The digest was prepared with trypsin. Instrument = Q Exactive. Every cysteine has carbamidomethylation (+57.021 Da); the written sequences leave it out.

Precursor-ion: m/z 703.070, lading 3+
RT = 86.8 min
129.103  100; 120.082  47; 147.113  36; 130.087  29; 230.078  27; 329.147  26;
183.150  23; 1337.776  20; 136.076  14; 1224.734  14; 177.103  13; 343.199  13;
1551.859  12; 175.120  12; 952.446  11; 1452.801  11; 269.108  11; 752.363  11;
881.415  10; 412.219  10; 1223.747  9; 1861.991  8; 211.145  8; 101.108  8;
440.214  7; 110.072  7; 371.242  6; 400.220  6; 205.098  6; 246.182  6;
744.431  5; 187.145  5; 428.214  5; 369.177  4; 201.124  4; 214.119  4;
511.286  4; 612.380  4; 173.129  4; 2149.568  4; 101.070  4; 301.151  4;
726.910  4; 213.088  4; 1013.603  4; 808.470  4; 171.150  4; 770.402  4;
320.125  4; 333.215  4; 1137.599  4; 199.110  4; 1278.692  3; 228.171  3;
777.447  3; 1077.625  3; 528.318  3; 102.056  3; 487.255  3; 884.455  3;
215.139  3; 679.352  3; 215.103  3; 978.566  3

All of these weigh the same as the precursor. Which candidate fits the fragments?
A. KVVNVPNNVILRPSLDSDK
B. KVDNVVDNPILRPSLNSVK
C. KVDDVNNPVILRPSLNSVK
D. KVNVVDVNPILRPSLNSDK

Option B, KVDNVVDNPILRPSLNSVK.

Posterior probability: 99%
Ion assignments:
ion	m/z
a1	101.108
y1-H2O	129.103
y1-NH3	130.087
y1	147.113
b2-NH3	211.145
b2	228.171
y2	246.182
internal NSV	301.151
internal VDN	329.147
y3	333.215
b3	343.199
internal PSLN	412.219
internal VDNV	428.214
b4-NH3	440.214
y11++	612.380
y13++	726.910
y7	744.431
b7	770.402
b8	884.455
y9	1013.603
y11	1223.747
y12	1337.776
y13	1452.801
y14	1551.859
b17	1861.991